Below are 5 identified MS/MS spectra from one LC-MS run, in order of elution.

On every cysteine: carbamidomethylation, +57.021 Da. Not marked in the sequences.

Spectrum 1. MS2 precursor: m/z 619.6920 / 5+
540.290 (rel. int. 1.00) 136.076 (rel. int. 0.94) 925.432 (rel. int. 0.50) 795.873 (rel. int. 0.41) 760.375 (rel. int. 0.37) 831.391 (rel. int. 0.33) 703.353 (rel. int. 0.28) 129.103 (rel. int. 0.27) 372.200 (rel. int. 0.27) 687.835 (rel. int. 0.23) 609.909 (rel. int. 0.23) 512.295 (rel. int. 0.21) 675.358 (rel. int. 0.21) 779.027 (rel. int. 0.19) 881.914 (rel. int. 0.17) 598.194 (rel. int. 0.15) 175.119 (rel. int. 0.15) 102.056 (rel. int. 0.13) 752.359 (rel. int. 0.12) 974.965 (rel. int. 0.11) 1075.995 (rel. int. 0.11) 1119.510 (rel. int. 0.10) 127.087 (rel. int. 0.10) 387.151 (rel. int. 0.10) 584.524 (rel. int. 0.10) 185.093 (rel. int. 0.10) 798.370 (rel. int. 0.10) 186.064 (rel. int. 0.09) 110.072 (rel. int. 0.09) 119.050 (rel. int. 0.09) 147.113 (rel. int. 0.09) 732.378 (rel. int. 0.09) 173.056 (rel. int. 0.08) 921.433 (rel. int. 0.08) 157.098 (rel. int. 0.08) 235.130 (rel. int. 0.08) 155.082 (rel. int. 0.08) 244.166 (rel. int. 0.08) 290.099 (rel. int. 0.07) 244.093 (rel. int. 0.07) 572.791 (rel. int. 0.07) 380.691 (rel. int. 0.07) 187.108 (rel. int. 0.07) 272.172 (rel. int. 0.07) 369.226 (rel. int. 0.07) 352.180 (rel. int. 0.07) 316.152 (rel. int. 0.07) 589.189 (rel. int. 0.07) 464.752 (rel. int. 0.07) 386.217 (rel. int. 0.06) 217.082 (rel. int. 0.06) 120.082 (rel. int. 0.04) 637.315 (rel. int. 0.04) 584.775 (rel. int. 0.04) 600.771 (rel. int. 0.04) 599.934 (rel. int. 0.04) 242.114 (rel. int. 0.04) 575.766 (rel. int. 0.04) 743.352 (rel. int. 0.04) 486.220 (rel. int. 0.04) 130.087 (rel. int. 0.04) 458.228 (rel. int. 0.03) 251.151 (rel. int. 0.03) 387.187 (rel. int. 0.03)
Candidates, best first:
- RTGGPAYGPSSDVSTASETESEKREEPNR (0.99)
Residues the ladder does not order: R1-G4, S11-D12, S21-E22, K23-E26, P27-N28
Peak labels: immonium E = 102.056; internal-GP-CO = 127.087; immonium Y = 136.076; internal-GP = 155.082; internal-PS-CO = 157.098; y1 = 175.119; internal-PS = 185.093; internal-VS = 187.108; internal-SE = 217.082; b5(2+) = 235.130; internal-GPS = 242.114; internal-SSD = 290.099; b7(2+) = 352.180; b4 = 372.200; b8(2+) = 380.691; y3 = 386.217; internal-PSSD = 387.151; y7(2+) = 464.752; internal-PSSDV = 486.220; a6 = 512.295; b6 = 540.290; y9(2+) = 572.791; y10(2+) = 637.315; a7 = 675.358; y11(2+) = 687.835; b7 = 703.353; a8 = 732.378; b8-NH3 = 743.352; y12(2+) = 752.359; b8 = 760.375; y21(3+) = 779.027; y13(2+) = 795.873; y14(2+) = 831.391; y15(2+) = 881.914; y16(2+) = 925.432; y17(2+) = 974.965; y19(2+) = 1075.995; y20(2+) = 1119.510

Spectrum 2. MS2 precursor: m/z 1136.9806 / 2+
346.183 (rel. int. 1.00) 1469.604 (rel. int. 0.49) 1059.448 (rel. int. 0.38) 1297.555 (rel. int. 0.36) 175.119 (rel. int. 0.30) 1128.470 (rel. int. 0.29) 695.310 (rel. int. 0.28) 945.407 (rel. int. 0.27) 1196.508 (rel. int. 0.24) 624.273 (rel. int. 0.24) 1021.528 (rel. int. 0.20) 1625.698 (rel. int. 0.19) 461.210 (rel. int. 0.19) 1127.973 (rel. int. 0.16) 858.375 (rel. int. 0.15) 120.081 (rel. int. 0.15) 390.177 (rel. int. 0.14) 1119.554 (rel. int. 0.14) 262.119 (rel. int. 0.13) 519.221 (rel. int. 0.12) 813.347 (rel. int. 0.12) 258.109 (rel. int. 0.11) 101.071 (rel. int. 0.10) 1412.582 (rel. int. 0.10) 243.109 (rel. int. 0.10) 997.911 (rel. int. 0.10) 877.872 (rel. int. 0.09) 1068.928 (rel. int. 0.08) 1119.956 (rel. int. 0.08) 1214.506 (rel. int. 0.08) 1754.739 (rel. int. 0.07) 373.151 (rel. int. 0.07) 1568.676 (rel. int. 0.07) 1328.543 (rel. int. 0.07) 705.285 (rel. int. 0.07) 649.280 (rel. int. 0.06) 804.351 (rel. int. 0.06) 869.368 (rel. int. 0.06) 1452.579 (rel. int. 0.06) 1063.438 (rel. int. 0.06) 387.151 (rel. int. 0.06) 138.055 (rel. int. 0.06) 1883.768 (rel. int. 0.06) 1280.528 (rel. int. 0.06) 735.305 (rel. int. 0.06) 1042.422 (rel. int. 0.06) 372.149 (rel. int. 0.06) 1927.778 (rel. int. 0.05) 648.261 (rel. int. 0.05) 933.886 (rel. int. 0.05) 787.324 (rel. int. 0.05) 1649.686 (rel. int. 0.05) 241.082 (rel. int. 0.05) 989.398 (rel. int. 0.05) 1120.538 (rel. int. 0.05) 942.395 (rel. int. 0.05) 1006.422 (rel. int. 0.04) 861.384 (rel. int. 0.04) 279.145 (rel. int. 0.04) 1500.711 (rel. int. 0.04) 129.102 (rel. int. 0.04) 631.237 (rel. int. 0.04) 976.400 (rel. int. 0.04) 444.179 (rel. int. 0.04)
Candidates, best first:
- FNQEEGVGDTHNSYAYDGNR (0.99)
Residues the ladder does not order: G18-N19
Peak labels: immonium Q = 101.071; immonium F = 120.081; y1 = 175.119; internal-NQ = 243.109; internal-QE = 258.109; b2 = 262.119; y3 = 346.183; internal-NQE = 372.149; b3-NH3 = 373.151; internal-QEE = 387.151; b3 = 390.177; y4-NH3 = 444.179; y4 = 461.210; b4 = 519.221; y5 = 624.273; b5-NH3 = 631.237; b5 = 648.261; y11(2+) = 649.280; y6 = 695.310; b6 = 705.285; y13(2+) = 735.305; b7-NH3 = 787.324; b7 = 804.351; y15(2+) = 813.347; y7 = 858.375; y16(2+) = 877.872; y17-NH3(2+) = 933.886; y17(2+) = 942.395; y8 = 945.407; b9 = 976.400; y18-NH3(2+) = 997.911; y18(2+) = 1006.422; y9-NH3 = 1042.422; y9 = 1059.448; y19(2+) = 1063.438; precursor-H2O(2+) = 1127.973; precursor-NH3(2+) = 1128.470; y10 = 1196.508; b11 = 1214.506; y11-NH3 = 1280.528; y11 = 1297.555; b12 = 1328.543; y12 = 1412.582; y13-NH3 = 1452.579; y13 = 1469.604; y14 = 1568.676; y15 = 1625.698; b15 = 1649.686; y16 = 1754.739; y17 = 1883.768; b17 = 1927.778

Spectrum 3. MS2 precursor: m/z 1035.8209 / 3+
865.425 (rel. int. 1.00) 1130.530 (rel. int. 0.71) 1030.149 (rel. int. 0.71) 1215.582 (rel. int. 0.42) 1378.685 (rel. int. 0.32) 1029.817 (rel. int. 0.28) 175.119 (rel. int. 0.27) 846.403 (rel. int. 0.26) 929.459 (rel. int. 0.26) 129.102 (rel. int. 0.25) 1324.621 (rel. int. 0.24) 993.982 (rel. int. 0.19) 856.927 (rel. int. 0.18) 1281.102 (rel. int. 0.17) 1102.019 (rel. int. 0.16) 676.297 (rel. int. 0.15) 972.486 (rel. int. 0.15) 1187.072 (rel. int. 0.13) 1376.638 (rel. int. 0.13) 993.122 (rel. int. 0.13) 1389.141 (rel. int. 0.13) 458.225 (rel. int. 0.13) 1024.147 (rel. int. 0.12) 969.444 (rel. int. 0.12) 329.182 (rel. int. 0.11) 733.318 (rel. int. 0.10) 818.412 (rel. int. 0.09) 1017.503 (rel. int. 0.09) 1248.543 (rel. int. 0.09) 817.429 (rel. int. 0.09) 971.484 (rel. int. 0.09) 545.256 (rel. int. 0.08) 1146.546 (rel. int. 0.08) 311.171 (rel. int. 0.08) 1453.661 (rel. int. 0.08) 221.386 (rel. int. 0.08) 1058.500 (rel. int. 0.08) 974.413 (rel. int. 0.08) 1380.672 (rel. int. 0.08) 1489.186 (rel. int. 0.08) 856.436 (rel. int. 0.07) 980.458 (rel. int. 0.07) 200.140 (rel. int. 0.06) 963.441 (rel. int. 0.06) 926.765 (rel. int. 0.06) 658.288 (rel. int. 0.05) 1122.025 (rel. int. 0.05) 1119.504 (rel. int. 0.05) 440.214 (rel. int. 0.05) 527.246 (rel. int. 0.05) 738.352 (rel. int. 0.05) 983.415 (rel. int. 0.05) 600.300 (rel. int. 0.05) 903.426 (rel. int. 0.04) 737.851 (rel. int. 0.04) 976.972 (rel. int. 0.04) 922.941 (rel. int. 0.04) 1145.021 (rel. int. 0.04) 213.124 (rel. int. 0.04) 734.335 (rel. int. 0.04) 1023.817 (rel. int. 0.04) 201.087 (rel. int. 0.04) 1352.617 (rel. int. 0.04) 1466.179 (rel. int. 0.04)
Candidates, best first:
- KAEESMGIGSEEKPGTGRDEAEMSPVVER (0.99)
Residues the ladder does not order: P14-T16, G17-R18, A21-E22, M23-E28
Peak labels: y1 = 175.119; b2 = 200.140; internal-AE = 201.087; b3-H2O = 311.171; b3 = 329.182; b4-H2O = 440.214; b4 = 458.225; b5-H2O = 527.246; b5 = 545.256; b6-H2O = 658.288; b6 = 676.297; b7 = 733.318; y13(2+) = 737.851; y13(2+) isotope = 738.352; y7 = 817.429; a8 = 818.412; b8 = 846.403; b9 = 903.426; b18(2+) = 922.941; y17(2+) = 929.459; y27(3+) = 969.444; b19(2+) = 980.458; y28(3+) = 993.122; y18(2+) = 993.982; y9 = 1017.503; precursor-H2O(3+) = 1029.817; precursor-NH3(3+) = 1030.149; y19(2+) = 1058.500; y20(2+) = 1102.019; b11 = 1119.504; y21-NH3(2+) = 1122.025; y21(2+) = 1130.530; b22(2+) = 1145.021; y10 = 1146.546; y22(2+) = 1187.072; y23(2+) = 1215.582; b12 = 1248.543; y24(2+) = 1281.102; y25(2+) = 1324.621; b13 = 1376.638; y26(2+) = 1389.141; y27(2+) = 1453.661; b28(2+) = 1466.179; y28(2+) = 1489.186

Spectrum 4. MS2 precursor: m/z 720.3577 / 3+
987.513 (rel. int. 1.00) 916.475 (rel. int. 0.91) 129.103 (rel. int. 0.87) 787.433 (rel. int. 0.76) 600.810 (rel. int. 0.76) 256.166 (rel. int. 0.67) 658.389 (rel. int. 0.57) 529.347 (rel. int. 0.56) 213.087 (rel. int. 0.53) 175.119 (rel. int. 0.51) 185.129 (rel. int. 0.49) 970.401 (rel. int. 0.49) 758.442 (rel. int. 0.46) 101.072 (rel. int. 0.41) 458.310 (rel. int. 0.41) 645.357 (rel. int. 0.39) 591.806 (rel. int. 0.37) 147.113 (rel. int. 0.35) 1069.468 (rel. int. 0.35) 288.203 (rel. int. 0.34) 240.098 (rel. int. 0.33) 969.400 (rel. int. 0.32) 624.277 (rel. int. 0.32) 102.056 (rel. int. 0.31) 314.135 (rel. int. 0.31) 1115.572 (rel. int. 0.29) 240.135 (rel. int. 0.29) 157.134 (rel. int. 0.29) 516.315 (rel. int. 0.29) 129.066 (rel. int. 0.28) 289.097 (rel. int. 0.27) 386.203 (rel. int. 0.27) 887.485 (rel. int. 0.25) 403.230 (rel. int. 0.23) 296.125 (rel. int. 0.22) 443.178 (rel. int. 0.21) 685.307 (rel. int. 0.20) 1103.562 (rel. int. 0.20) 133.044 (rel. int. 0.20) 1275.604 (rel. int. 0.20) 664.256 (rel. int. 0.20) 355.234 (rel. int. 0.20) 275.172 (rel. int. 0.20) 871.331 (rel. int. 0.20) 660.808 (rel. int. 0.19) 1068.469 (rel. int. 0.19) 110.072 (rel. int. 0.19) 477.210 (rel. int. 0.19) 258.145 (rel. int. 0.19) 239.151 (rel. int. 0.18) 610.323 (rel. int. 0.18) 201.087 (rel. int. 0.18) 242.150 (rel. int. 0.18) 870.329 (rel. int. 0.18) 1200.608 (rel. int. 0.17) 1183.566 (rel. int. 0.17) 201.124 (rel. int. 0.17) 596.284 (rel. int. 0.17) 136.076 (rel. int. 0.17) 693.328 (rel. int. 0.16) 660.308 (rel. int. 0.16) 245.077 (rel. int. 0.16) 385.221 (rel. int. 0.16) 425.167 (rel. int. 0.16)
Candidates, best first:
- QKEQLQQCQAEEEAGLLR at M+1 (0.90)
Residues the ladder does not order: Q1-E3, Q4-Q7, G15-L16
Peak labels: a1 = 101.072; immonium E = 102.056; immonium C(cam) = 133.044; y1 = 175.119; b2-H2O = 239.151; b2-NH3 = 240.135; internal-AGL = 242.150; y2 = 288.203; internal-AGLL = 355.234; b3 = 386.203; y4 = 458.310; y5 = 529.347; b5-NH3 = 610.323; y6 = 658.389; y12-H2O(2+) = 693.328; y7 = 787.433; y8 = 916.475; y9 = 987.513; y10 = 1115.572; y11 = 1275.604

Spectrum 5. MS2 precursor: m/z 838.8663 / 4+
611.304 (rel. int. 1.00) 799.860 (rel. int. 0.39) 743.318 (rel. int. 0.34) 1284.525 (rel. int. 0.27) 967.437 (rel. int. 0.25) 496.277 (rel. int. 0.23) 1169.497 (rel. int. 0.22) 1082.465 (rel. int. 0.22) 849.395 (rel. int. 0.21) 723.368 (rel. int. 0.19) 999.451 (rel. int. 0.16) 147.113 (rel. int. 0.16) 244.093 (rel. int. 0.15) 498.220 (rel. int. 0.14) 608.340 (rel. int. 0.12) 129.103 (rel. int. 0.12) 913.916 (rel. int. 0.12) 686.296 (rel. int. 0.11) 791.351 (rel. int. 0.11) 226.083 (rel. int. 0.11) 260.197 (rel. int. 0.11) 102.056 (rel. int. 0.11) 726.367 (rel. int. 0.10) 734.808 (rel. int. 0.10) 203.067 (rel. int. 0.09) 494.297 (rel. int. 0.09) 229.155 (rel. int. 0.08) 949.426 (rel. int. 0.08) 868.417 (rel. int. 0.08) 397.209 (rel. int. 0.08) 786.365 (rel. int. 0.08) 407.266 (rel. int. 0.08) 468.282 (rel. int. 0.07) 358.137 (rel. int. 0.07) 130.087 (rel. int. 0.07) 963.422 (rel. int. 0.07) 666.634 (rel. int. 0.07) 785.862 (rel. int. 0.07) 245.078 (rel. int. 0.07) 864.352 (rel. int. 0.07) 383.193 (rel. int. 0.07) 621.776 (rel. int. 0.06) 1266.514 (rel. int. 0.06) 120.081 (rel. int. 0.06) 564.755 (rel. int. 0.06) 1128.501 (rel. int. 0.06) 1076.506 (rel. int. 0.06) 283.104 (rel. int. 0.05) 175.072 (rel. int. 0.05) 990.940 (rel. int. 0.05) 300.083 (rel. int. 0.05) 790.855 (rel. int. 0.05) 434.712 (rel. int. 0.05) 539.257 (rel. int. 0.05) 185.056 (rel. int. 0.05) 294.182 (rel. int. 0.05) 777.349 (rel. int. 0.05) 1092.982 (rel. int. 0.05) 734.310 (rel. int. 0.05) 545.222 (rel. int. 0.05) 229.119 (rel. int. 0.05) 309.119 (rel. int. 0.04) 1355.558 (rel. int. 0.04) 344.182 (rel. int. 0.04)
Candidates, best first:
- SKEGHSLEMENENLVENGADSDEDDNSFLK (0.99)
Residues the ladder does not order: S1-H5, S6-E8, N17-G18, E23-D24
Peak labels: immonium E = 102.056; immonium F = 120.081; y1-H2O = 129.103; y1-NH3 = 130.087; y1 = 147.113; internal-DS-CO = 175.072; internal-DS-H2O = 185.056; internal-DS = 203.067; internal-EN-H2O = 226.083; internal-VE = 229.119; internal-EN = 244.093; internal-DE = 245.078; y2 = 260.197; internal-NEN = 358.137; y3 = 407.266; b8(2+) = 434.712; y4 = 494.297; b5 = 539.257; b10(2+) = 564.755; y5 = 608.340; b11(2+) = 621.776; b18(3+) = 666.634; b12(2+) = 686.296; y6 = 723.368; b13-H2O(2+) = 734.310; b13-NH3(2+) = 734.808; b13(2+) = 743.318; b14-H2O(2+) = 790.855; b14-NH3(2+) = 791.351; b14(2+) = 799.860; b15(2+) = 849.395; b8 = 868.417; b16(2+) = 913.916; y8-H2O = 949.426; y8 = 967.437; b18-NH3(2+) = 990.940; b9 = 999.451; y9 = 1082.465; b10 = 1128.501; y10 = 1169.497; y11-H2O = 1266.514; y11 = 1284.525; y12 = 1355.558

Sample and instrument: Sample: Homo sapiens. The sample: material: kidney tissue; method: LC-MS/MS, Q Exactive HF. Protease used: trypsin. Ions fragmented via HCD.